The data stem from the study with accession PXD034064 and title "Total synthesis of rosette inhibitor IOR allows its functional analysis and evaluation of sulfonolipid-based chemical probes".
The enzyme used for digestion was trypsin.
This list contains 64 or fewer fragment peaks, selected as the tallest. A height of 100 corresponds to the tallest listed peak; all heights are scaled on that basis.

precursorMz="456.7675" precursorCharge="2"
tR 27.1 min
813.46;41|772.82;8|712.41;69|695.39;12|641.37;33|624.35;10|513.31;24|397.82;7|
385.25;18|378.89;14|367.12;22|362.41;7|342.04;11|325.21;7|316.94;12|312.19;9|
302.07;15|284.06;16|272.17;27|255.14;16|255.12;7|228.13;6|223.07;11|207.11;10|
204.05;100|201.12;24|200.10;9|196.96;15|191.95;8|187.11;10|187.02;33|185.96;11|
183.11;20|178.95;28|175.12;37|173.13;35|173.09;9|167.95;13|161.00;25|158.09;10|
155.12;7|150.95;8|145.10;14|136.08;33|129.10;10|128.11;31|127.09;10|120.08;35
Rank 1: VTAQQLPR [confident, 99%]
PTMs: none
Molecular formula: C39H69N13O12
Error: +1.7 ppm
Protein match: Uncharacterized protein (PTSG_08406, F2UJL2)
Protein positions: 1854-1861
Taxon: Salpingoeca rosetta
Precursor neutral mass: 911.520 Da
Labelled peaks: y6 (712.41), y7 (813.46), y1 (175.12), a2 (173.13), b6 (641.37), y2 (272.17), y4 (513.31), b2 (201.12), b2-H2O (183.11), y3 (385.25), y2-NH3 (255.14), y6-NH3 (695.39), y1-NH3 (158.09), y5-NH3 (624.35)